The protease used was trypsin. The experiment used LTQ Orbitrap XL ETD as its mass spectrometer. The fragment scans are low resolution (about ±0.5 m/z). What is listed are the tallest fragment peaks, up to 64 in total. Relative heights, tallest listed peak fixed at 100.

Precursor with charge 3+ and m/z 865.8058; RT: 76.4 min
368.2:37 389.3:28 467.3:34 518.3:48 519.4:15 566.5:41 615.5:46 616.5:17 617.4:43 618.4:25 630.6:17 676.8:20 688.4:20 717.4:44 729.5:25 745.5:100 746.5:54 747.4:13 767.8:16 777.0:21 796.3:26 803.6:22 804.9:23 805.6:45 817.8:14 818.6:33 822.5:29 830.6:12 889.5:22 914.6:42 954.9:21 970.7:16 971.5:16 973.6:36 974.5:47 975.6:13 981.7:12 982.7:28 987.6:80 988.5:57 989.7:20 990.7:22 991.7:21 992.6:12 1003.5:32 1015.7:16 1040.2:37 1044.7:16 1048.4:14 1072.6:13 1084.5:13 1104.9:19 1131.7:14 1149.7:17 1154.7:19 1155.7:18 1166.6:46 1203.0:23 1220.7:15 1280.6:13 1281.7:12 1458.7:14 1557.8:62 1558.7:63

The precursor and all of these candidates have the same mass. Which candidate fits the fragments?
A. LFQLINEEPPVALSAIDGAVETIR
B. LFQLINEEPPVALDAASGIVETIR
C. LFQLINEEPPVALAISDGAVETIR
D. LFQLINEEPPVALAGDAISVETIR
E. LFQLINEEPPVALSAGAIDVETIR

Answer A: LFQLINEEPPVALSAIDGAVETIR. Looking at matched b and y ions, we get 16 for A, 12 for B, 14 for C, 14 for D and 14 for E.

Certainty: confident
Ions assigned:
- y3, 389.3
- y4, 518.3
- y4 M+1, 519.4
- y11^2, 566.5
- b5, 615.5
- b5 M+1, 616.5
- y5, 617.4
- b12^2, 676.8
- y6, 688.4
- b6, 729.5
- y7, 745.5
- y7 M+1, 746.5
- y16^2, 804.9
- b18^2, 954.9
- b8-NH3, 970.7
- y9, 973.6
- b8, 987.6
- b8 M+1, 988.5
- y10, 1044.7
- b9, 1084.5
- y11, 1131.7
- b22^2, 1154.7
- b11, 1280.6
- b11 M+1, 1281.7